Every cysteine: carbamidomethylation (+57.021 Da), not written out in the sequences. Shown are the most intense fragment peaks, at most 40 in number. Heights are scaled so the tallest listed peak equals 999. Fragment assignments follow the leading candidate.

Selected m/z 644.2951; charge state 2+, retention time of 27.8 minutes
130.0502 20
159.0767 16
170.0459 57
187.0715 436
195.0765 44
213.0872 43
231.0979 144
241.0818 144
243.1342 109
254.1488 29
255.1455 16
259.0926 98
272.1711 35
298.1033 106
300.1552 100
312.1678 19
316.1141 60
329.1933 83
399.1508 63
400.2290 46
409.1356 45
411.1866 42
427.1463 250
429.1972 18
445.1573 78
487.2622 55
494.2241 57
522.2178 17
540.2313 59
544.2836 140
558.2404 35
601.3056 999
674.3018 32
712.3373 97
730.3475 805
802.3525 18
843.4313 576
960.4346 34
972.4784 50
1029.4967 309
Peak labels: 272.1711: y_2, 329.1933: y_3, 400.2290: y_4, 487.2622: y_5, 544.2836: y_6, 601.3056: y_7, 730.3475: y_8, 843.4313: y_9, 972.4784: y_10, 1029.4967: y_11, 259.0926: b_2, 316.1141: b_3, 445.1573: b_4, 558.2404: b_5, 255.1455: y_2-17, 312.1678: y_3-17, 712.3373: y_8-18, 241.0818: b_2-18, 298.1033: b_3-18, 427.1463: b_4-18, 540.2313: b_5-18, 231.0979: a_2, 159.0767: int. SA, 187.0715: int. EG, 243.1342: int. EL, 300.1552: int. GEL, 429.1972: int. EGEL
Matches:
- EEGELEGGSAGPR (prob. 0.99)
Formula: C51H82N16O23; Error: +1.4 ppm; Explained intensity: 91%; Protein: EF-hand calcium-binding domain-containing protein 4A (CRACR2B, Q8N4Y2); Position in protein: 15-27; Taxon: Homo sapiens; Precursor neutral mass: 1286.576 Da

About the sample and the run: Sample origin: Homo sapiens. Spectra were acquired by HCD fragmentation.